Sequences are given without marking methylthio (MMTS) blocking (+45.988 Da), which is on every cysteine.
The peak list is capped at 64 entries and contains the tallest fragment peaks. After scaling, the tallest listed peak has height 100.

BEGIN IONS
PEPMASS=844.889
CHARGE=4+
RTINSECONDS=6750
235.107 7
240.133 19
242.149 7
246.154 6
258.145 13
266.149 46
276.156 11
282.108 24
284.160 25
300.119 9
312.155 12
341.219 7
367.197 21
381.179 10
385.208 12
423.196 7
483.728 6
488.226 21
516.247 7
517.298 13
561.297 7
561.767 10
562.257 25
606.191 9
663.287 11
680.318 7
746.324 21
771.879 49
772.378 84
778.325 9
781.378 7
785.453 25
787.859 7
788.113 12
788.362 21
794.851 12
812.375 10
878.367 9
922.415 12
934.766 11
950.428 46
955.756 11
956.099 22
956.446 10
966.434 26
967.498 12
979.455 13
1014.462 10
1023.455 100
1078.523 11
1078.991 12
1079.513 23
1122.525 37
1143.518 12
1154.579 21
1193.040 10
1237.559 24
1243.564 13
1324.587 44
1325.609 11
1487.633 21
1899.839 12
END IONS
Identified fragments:
* 276.156 = y(2) +EK
* 517.298 = y(4) +QI
* 966.434 = y(8)
* 483.728 = y(8)^2
* 1023.455 = y(9) +G
* 1122.525 = y(10) +V
* 561.767 = y(10)^2
* 1237.559 = y(11) +D
* 1324.587 = y(12) +S
* 1487.633 = y(13) +Y
* 794.851 = y(14)^2 +T
* 1899.839 = y(17) +PDV
* 950.428 = y(17)^2
* 1014.462 = y(18)^2 +K
* 1078.991 = y(19)^2 +E
* 1143.518 = y(20)^2 +E
* 1193.040 = y(21)^2 +V
* 1243.564 = y(22)^2 +T
* 955.756 = y(25)^3 +TM(ox)M
* 787.859 = y(28)^4 +PSV
* 258.145 = y(2)-18
* 266.149 = internal PSV-18
* 282.108 = internal DPS-18
* 284.160 = internal PSV
* 300.119 = internal DPS
* 312.155 = internal PDV
* 385.208 = internal PSVT
* 663.287 = internal PSVTM(ox)M
* 788.113 = y(28)^4+i
* 788.362 = y(28)^4+2i
* 956.099 = y(25)^3+i
Ranked matches:
#1 IDPSVTM(ox)MTVEEKPDVTYSDVGGCKDQIEK [tentative, 50%]
#2 IDPSVTMM(ox)TVEEKPDVTYSDVGGCKDQIEK [tentative, 45%]
Too few site-determining ions to place the modification firmly.
From protein: 26S proteasome regulatory subunit 7 homolog (RPT1, P33299); Protein positions: 191-220; Protein's organism: Saccharomyces cerevisiae; Neutral mass: 3375.527 Da

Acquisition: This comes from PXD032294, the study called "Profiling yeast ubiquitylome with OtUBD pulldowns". Sample species: Saccharomyces cerevisiae. Sample details: material: whole cell lysate, affinity pulldown eluate; medium: YPD; time: mid-exponential phase. Digestion was done with trypsin. Data acquired on Q Exactive.